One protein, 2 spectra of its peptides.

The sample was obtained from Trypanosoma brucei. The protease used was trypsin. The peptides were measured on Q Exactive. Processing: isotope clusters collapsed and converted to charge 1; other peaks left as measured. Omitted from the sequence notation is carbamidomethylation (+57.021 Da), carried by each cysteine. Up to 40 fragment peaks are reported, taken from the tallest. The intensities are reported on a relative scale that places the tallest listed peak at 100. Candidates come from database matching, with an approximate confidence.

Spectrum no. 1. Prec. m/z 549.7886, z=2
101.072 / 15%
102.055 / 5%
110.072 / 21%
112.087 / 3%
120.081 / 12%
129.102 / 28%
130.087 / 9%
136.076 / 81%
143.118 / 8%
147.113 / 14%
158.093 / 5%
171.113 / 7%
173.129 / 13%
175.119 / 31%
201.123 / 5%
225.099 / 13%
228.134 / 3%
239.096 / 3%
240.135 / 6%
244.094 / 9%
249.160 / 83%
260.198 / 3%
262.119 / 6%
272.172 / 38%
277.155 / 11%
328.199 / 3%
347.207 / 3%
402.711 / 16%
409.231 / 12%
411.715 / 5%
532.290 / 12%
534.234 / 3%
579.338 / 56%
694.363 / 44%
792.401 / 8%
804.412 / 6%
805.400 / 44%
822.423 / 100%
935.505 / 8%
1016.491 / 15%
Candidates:
1. YIQDGLHPR	99%
Interpreted peaks:
101.072 / 15% immonium Q
102.055 / 5% none
110.072 / 21% immonium H
112.087 / 3% immonium R-NH3
120.081 / 12% none
129.102 / 28% none
130.087 / 9% none
136.076 / 81% immonium Y
143.118 / 8% int GL-CO
147.113 / 14% none
158.093 / 5% y1-NH3
171.113 / 7% int GL
173.129 / 13% none
175.119 / 31% y1
201.123 / 5% none
225.099 / 13% none
228.134 / 3% none
239.096 / 3% none
240.135 / 6% none
244.094 / 9% int QD
249.160 / 83% a2
260.198 / 3% none
262.119 / 6% none
272.172 / 38% y2
277.155 / 11% b2
328.199 / 3% none
347.207 / 3% none
402.711 / 16% y7-H2O^2
409.231 / 12% y3
411.715 / 5% y7^2
532.290 / 12% none
534.234 / 3% none
579.338 / 56% y5
694.363 / 44% y6
792.401 / 8% none
804.412 / 6% y7-H2O
805.400 / 44% y7-NH3
822.423 / 100% y7
935.505 / 8% y8
1016.491 / 15% none

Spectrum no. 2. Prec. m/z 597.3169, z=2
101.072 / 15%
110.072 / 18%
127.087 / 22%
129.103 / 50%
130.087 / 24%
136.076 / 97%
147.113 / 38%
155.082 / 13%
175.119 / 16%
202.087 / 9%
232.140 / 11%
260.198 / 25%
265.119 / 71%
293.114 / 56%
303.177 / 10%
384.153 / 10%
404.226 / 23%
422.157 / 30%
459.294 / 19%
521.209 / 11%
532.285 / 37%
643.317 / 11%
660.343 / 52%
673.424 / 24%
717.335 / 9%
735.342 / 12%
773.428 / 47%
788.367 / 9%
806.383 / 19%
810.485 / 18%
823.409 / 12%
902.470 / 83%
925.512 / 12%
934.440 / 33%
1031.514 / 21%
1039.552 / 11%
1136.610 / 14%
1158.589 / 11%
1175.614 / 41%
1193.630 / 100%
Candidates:
1. GPNDHTIAQLK	99%
Interpreted peaks:
101.072 / 15% immonium Q
110.072 / 18% immonium H
127.087 / 22% a2
129.103 / 50% y1-H2O
130.087 / 24% y1-NH3
136.076 / 97% none
147.113 / 38% y1
155.082 / 13% b2
175.119 / 16% none
202.087 / 9% none
232.140 / 11% none
260.198 / 25% y2
265.119 / 71% none
293.114 / 56% none
303.177 / 10% none
384.153 / 10% b4
404.226 / 23% none
422.157 / 30% none
459.294 / 19% y4
521.209 / 11% b5
532.285 / 37% none
643.317 / 11% none
660.343 / 52% none
673.424 / 24% y6
717.335 / 9% b7-H2O
735.342 / 12% b7
773.428 / 47% none
788.367 / 9% b8-H2O
806.383 / 19% b8
810.485 / 18% y7
823.409 / 12% none
902.470 / 83% none
925.512 / 12% y8
934.440 / 33% b9
1031.514 / 21% none
1039.552 / 11% y9
1136.610 / 14% y10
1158.589 / 11% none
1175.614 / 41% none
1193.630 / 100% p

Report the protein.
T-complex protein 1, zeta subunit, putative (Tb11.02.0750, Q386I7).

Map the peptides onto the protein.
YIQDGLHPR (111-119), GPNDHTIAQLK (384-394).

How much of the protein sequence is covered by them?
Out of 544 residues, 20; that is 4%.